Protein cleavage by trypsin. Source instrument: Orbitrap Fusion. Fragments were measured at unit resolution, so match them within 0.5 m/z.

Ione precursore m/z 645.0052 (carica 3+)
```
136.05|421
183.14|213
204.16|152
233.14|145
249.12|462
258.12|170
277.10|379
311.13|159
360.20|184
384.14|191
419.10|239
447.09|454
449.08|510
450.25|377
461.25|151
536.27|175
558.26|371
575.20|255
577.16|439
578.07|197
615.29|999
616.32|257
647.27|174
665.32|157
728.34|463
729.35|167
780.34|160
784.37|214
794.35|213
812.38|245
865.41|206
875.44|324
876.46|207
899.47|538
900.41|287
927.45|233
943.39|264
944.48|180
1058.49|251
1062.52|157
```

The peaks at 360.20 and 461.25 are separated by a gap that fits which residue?
Here the gap is 101.05, a match for threonine (T) with its residue mass of 101.05.

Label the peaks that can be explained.
204.16 y2 +GK | 360.20 y4 +GV | 461.25 y5 +T | 558.26 y6 +P | 615.29 y7 +G | 728.34 y8 +L | 875.44 y9 +F | 577.16 y11++ +FM | 780.34 b8 | 927.45 b9 +F | 1058.49 b10 +M | 865.41 b17++ | 665.32 a7 | 616.32 y7 13C | 729.35 y8 13C | 876.46 y9 13C

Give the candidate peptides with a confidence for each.
1) DPGRPIGSFMFLGPTGVGK | 0.99

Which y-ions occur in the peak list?
y2, y4, y5, y6, y7, y8, y9 and y11.

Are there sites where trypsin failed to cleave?
Missed cleavages: none.